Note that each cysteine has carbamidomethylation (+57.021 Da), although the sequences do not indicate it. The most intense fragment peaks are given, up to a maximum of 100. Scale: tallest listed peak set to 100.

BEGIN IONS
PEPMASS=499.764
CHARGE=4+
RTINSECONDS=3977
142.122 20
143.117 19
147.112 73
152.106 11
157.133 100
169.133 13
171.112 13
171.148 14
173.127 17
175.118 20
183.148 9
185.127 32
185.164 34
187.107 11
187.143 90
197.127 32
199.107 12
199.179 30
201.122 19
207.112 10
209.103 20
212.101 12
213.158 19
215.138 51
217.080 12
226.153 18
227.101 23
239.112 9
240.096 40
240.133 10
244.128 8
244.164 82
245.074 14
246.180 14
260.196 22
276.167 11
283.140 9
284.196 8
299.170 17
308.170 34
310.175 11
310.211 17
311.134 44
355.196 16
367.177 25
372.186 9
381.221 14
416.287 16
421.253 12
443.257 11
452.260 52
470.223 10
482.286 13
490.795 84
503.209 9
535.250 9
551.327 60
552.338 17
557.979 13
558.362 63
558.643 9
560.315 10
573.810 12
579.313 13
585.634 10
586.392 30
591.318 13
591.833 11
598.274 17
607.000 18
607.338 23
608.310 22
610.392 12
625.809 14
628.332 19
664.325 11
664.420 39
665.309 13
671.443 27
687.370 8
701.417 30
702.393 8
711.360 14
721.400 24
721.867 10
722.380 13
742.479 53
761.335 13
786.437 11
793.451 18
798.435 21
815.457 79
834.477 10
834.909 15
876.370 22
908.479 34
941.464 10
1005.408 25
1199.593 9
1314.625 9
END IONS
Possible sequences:
* LTIPEKDGAYDELVAHPK	confident
Mods: none; Molecular formula: C90H142N22O29; Theoretical neutral mass: 1995.0313 Da; Matched intensity: 30%; Backbone bonds with an ion: 12 of 17; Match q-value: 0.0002; Order not shown by the fragments: L1-T2, P4-E5, G8-Y10, E12-L13
Interpreted peaks: 187.143 (a2); 244.164 (y2); 147.112 (y1); 551.327 (y5); 452.260 (y4); 215.138 (b2); 908.479 (y8); 308.170 (int VAH); 197.127 (b2-H2O); 793.451 (y7); 226.153 (y2-H2O); 310.211 (b3-H2O); 355.196 (int PEK); 834.909 (y15²⁺); 381.221 (y3); 421.253 (int LVAH); 276.167 (y5²⁺); 721.867 (y13²⁺); 470.223 (int PEKD); 1314.625 (y12); 372.186 (int KDGA); 1199.593 (y11); 284.196 (int LVA)

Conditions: Peptides were generated by digestion with trypsin. Run on Q Exactive Plus, fragmented with HCD.